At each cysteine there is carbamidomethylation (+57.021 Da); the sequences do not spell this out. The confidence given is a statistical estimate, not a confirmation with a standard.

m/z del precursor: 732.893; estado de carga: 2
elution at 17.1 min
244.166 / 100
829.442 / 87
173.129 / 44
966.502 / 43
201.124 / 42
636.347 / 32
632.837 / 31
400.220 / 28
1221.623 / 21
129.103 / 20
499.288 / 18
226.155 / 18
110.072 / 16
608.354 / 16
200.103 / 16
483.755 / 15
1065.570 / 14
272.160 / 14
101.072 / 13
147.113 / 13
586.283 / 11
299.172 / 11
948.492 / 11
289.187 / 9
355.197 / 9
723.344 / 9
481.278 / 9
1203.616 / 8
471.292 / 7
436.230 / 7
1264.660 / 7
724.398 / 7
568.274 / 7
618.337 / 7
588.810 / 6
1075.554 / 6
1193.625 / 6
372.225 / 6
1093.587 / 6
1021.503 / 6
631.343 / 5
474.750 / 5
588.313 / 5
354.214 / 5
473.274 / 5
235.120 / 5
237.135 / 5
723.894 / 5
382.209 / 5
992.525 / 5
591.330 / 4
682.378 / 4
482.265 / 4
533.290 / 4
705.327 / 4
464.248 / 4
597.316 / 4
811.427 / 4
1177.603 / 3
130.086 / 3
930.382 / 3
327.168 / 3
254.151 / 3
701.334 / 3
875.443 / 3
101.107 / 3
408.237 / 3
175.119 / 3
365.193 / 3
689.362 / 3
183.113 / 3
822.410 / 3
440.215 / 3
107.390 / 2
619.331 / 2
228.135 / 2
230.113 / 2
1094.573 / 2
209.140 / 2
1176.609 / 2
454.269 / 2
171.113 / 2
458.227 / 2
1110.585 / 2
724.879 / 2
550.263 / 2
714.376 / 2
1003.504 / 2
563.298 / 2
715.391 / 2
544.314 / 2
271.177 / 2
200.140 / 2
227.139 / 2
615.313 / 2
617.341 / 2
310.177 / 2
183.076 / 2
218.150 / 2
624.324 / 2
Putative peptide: TVAQVHPTSATQPK
Confidence in the match: 99%
Mods: none
Chemical formula: C63H105N19O21
Calculated monoisotopic mass: 1463.7732 Da
Bond coverage: 12 of 13
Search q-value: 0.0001
Protein: A-kinase anchor protein 1, mitochondrial (Akap1, O08715)
Taxon: Mus musculus
Neutral mass: 1463.771 Da
Residues whose order the peaks leave open: P7-T8
Assignments: 101.072 Imm-Q; 101.107 Imm-K; 110.072 Imm-H; 129.103 y1-H2O; 130.086 y1-NH3; 147.113 y1; 171.113 int(VA); 173.129 a2; 183.113 b2-H2O; 200.103 int(AQ); 200.140 int(QV-CO); 201.124 b2; 209.140 int(VH-CO); 226.155 y2-H2O; 227.139 y2-NH3; 228.135 int(QV); 230.113 int(TQ); 235.120 int(HP); 237.135 int(VH); 244.166 y2; 254.151 b3-H2O; 272.160 b3; 299.172 int(VAQ); 327.168 int(TQP); 354.214 y3-H2O; 355.197 y3-NH3; 365.193 int(QVH); 372.225 y3; 382.209 b4-H2O; 400.220 b4; 436.230 int(AQVH); 458.227 int(PTSAT); 471.292 a5; 473.274 y4; 474.750 y9-H2O^2+; 481.278 b5-H2O; 482.265 b5-NH3; 483.755 y9^2+; 499.288 b5; 533.290 y10^2+; 544.314 y5; 586.283 int(PTSATQ); 588.313 y11-H2O^2+; 588.810 y11-NH3^2+; 597.316 y11^2+; 608.354 a6; 618.337 b6-H2O; 624.324 y12-NH3^2+; 631.343 y6; 632.837 y12^2+; 636.347 b6; 682.378 y13^2+; 714.376 y7-H2O; 715.391 b7-H2O; 723.894 precursor-H2O^2+; 724.398 precursor-H2O^2+ iso1; 811.427 y8-H2O; 829.442 y8; 948.492 y9-H2O; 966.502 y9; 992.525 b10; 1065.570 y10; 1075.554 b11-H2O; 1176.609 y11-NH3; 1177.603 y11-NH3 iso1; 1193.625 y11; 1203.616 b12-H2O; 1221.623 b12; 1264.660 y12

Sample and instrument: Biological source: Mus musculus. Proximity labelling study identifying proteins near mitofusin 2: biotinylated proteins from mouse B16F10 melanoma cells stably expressing TurboID-MFN2 were enriched on streptavidin beads and analysed by proteomics. Conditions of this sample: strain: B16F10; material: cells; genotype: stable expression of TurboID-MFN2; extract: streptavidin pull-down of biotinylated proteins. The proteins had been digested by trypsin. Instrument: Q Exactive; fragmentation: HCD.